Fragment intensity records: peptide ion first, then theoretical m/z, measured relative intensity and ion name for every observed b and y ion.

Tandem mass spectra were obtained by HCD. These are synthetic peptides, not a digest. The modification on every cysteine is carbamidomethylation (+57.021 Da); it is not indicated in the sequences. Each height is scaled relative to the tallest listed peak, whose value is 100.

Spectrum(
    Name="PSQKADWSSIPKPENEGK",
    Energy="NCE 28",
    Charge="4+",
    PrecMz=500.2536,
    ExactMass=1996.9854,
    ms2=[(147.113, 29.4, "y1"), (185.092, 14.7, "b2"), (204.134, 32.0, "y2"), (314.158, 40.8, "b6(2+)"), (337.161, 48.2, "y6(2+)"), (449.735, 59.5, "y8(2+)"), (494.230, 37.4, "b9(2+)"), (496.244, 58.3, "y13(3+)"), (549.793, 30.6, "y10(2+)"), (550.772, 12.4, "b10(2+)"), (593.309, 50.8, "y11(2+)"), (599.299, 34.1, "b11(2+)"), (605.307, 69.0, "y16(3+)"), (627.310, 18.4, "b6"), (634.318, 76.7, "y17(3+)"), (673.315, 100.0, "y6"), (686.349, 38.9, "y12(2+)"), (779.381, 14.1, "y14(2+)"), (843.428, 13.2, "y15(2+)"), (898.463, 30.4, "y8"), (987.453, 18.2, "b9")]
)

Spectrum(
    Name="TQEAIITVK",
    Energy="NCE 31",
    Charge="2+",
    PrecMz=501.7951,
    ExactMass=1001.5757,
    ms2=[(147.113, 36.4, "y1"), (230.114, 59.3, "b2"), (246.181, 11.7, "y2"), (347.229, 26.9, "y3"), (359.156, 12.7, "b3"), (430.193, 4.9, "b4"), (460.313, 21.9, "y4"), (573.397, 12.5, "y5"), (644.434, 31.7, "y6"), (773.477, 100.0, "y7")]
)

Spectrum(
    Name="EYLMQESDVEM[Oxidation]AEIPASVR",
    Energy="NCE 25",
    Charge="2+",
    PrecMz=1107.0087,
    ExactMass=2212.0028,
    ms2=[(175.119, 2.5, "y1"), (293.113, 2.6, "b2"), (406.197, 8.1, "b3"), (529.309, 100.0, "y5"), (642.393, 12.8, "y6"), (842.473, 4.6, "y8"), (904.414, 7.5, "y16(2+)"), (989.508, 2.9, "y9"), (1118.551, 16.8, "y10"), (1217.620, 3.3, "y11"), (1332.646, 4.7, "y12"), (1419.678, 12.7, "y13"), (1548.721, 10.3, "y14"), (1571.624, 4.9, "b13"), (1676.780, 3.8, "y15"), (1684.708, 13.1, "b14")]
)

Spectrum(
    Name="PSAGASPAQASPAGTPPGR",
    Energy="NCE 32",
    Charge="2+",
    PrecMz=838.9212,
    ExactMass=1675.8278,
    ms2=[(175.119, 2.4, "y1"), (185.092, 2.9, "b2"), (256.129, 2.0, "b3"), (313.151, 3.3, "b4"), (384.188, 5.9, "b5"), (426.246, 16.9, "y4"), (471.220, 6.9, "b6"), (603.815, 3.6, "y13(2+)"), (639.310, 2.8, "b8"), (752.405, 10.6, "y8"), (838.405, 58.1, "b10"), (839.437, 100.0, "y9"), (910.474, 8.4, "y10"), (1038.533, 3.4, "y11"), (1109.570, 2.1, "y12"), (1206.623, 29.5, "y13"), (1251.596, 2.3, "b15"), (1293.655, 9.5, "y14"), (1421.713, 2.7, "y16")]
)

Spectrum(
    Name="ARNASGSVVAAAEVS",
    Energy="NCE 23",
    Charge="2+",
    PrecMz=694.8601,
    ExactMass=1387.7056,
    ms2=[(106.050, 1.1, "y1"), (205.118, 10.6, "y2"), (334.161, 4.1, "y3"), (405.198, 3.5, "y4"), (413.226, 1.5, "b4"), (421.728, 2.8, "b9(2+)"), (457.246, 13.2, "b10(2+)"), (476.235, 2.6, "y5"), (492.765, 35.4, "b11(2+)"), (500.258, 1.1, "b5"), (528.283, 49.8, "b12(2+)"), (547.272, 4.3, "y6"), (557.279, 7.0, "b6"), (592.805, 100.0, "b13(2+)"), (642.339, 33.9, "b14(2+)"), (644.311, 1.6, "b7"), (646.341, 1.9, "y7"), (743.379, 5.8, "b8"), (842.448, 15.3, "b9"), (889.463, 0.8, "y10"), (913.485, 14.0, "b10"), (984.522, 16.6, "b11"), (1055.559, 10.2, "b12"), (1184.602, 21.9, "b13")]
)

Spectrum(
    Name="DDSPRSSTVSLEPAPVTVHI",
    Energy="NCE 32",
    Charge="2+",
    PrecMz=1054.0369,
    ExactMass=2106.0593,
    ms2=[(269.161, 100.0, "y2"), (368.229, 8.9, "y3"), (469.277, 15.8, "y4"), (665.398, 16.1, "y6"), (721.842, 8.7, "b14(2+)"), (833.488, 13.5, "y8"), (939.010, 31.0, "y18(2+)"), (945.427, 11.6, "b9"), (988.490, 21.4, "b19(2+)"), (1145.543, 14.9, "b11"), (1274.586, 35.9, "b12"), (1442.676, 17.3, "b14")]
)

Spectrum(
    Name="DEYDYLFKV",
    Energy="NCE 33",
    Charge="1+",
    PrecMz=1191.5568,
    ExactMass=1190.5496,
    ms2=[(245.077, 91.8, "b2"), (246.181, 25.3, "y2"), (393.250, 16.7, "y3"), (408.140, 37.9, "b3"), (506.334, 15.9, "y4"), (523.167, 100.0, "b4"), (686.230, 35.2, "b5")]
)

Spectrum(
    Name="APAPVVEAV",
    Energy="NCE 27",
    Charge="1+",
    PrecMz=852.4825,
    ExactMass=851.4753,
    ms2=[(118.086, 0.4, "y1"), (169.097, 7.1, "b2"), (189.123, 1.9, "y2"), (240.134, 7.0, "b3"), (318.166, 1.5, "y3"), (337.187, 5.7, "b4"), (417.234, 6.3, "y4"), (436.255, 41.7, "b5"), (535.324, 66.4, "b6"), (613.356, 100.0, "y6"), (664.366, 72.6, "b7"), (684.393, 12.0, "y7"), (735.404, 55.6, "b8"), (781.445, 8.4, "y8")]
)